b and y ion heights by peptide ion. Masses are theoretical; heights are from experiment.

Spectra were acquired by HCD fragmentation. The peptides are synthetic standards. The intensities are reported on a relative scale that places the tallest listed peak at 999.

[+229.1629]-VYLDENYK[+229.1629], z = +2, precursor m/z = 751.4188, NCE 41
329.239	999	b1
376.276	430	y1
492.302	609	b2
539.339	280	y2
605.386	160	b3
653.382	210	y3
720.413	589	b4
782.425	230	y4
849.456	180	b5
897.452	150	y5
963.498	140	b6
1010.536	100	y6
1126.562	30	b7
1173.599	120	y7

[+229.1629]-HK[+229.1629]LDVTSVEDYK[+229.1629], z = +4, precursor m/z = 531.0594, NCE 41
270.173	40	y2(2+)
318.204	180	b4(3+)
351.227	20	b5(3+)
362.747	150	b2(2+)
367.229	10	b1
376.276	619	y1
384.910	10	b6(3+)
413.920	10	b7(3+)
419.289	90	b3(2+)
476.803	999	b4(2+)
526.337	230	b5(2+)
539.339	330	y2
576.861	180	b6(2+)
620.377	190	b7(2+)
654.366	230	y3
669.911	20	b8(2+)
724.487	10	b2
734.432	20	b9(2+)
783.409	110	y4
791.946	20	b10(2+)

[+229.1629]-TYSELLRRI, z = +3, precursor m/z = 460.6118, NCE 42
222.656	75	y3(2+)
279.198	624	y4(2+)
288.203	250	y2
331.218	999	b1
335.740	287	y5(2+)
400.261	37	y6(2+)
443.777	75	y7(2+)
444.304	87	y3
494.281	974	b2
525.309	162	y8(2+)
546.816	112	b7(2+)
557.388	75	y4
581.313	899	b3
710.356	912	b4
823.440	100	b5
886.547	37	y7
936.524	37	b6
1049.610	50	y8

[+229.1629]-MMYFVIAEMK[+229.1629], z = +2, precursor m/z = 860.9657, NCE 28
361.211	769	b1
376.276	609	y1
492.251	779	b2
507.316	879	y2
636.359	430	y3
655.315	619	b3
707.396	959	y4
802.383	869	b4
820.480	999	y5
901.451	969	b5
919.548	609	y6
1014.535	649	b6
1066.617	649	y7
1085.573	330	b7
1214.615	420	b8
1229.680	470	y8
1345.656	110	b9
1360.721	400	y9

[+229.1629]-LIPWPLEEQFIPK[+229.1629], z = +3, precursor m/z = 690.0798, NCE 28
237.168	50	y2(2+)
376.276	40	y1
456.338	150	b2
473.328	999	y2
586.413	150	y3
665.384	10	y9(2+)
733.481	110	y4
739.470	410	b4
861.540	30	y5
949.607	90	b6
990.582	20	y6
1078.650	70	b7
1119.625	10	y7
1207.692	40	b8
1335.751	40	b9
1482.819	20	b10

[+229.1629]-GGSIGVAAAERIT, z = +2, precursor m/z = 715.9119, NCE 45
120.066	20	y1
233.150	50	y2
287.192	160	b1
344.213	170	b2
389.251	210	y3
431.245	509	b3
518.293	40	y4
544.329	220	b4
589.330	30	y5
599.841	70	b11(2+)
601.351	999	b5
660.367	30	y6
700.419	480	b6
731.405	30	y7
771.456	320	b7
830.473	20	y8
842.493	160	b8
887.495	50	y9
913.530	60	b9
1042.573	60	b10
1087.611	10	y11
1144.632	10	y12

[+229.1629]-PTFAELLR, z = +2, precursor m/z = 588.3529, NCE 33
175.119	999	y1
288.203	60	y2
401.287	470	y3
428.271	110	b2
530.330	40	y4
575.339	150	b3
601.367	80	y5
646.376	160	b4
748.435	100	y6
775.419	679	b5
849.483	80	y7
888.503	480	b6
1001.587	270	b7

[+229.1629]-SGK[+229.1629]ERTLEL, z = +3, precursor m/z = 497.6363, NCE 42
132.102	508	y1
261.145	119	y2
317.202	186	b1
366.244	847	b3(2+)
374.229	68	y3
430.766	999	b4(2+)
508.816	51	b5(2+)
559.343	51	y7(2+)
587.853	271	y8(2+)
615.882	34	b7(2+)
631.377	491	y5
760.420	51	y6

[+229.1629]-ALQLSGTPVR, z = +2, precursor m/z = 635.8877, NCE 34
175.119	999	y1
301.207	819	b1
371.240	280	y3
414.291	549	b2
472.288	40	y4
529.309	120	y5
542.350	629	b3
616.341	400	y6
655.434	430	b4
729.425	340	y7
742.466	210	b5
799.488	280	b6
857.484	480	y8
900.535	879	b7
970.568	519	y9
997.588	30	b8
1096.656	280	b9

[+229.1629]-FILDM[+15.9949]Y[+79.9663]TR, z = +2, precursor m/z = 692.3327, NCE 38
175.119	569	y1
276.167	120	y2
377.239	859	b1
490.323	569	b2
519.196	140	y3
603.407	320	b3
666.232	160	y4
718.434	999	b4
781.259	30	y5
865.469	70	b5
894.343	60	y6
1007.427	40	y7

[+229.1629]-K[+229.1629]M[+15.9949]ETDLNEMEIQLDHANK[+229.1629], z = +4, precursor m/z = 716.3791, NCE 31
349.711	500	y4(2+)
376.276	150	y1
407.224	150	y5(2+)
463.766	100	y6(2+)
490.319	549	y2
527.796	100	y7(2+)
540.294	300	b5(2+)
561.356	749	y3
584.338	150	y8(2+)
596.836	100	b6(2+)
653.857	150	b7(2+)
698.415	400	y4
714.379	100	y10(2+)
718.379	649	b8(2+)
768.054	150	b15(3+)
783.899	300	b9(2+)
791.733	100	b16(3+)
813.442	400	y5
835.922	50	y12(2+)
848.420	999	b10(2+)
892.464	100	y13(2+)
904.962	250	b11(2+)
926.526	200	y6
968.992	200	b12(2+)
1054.584	100	y7
1083.047	200	b14(2+)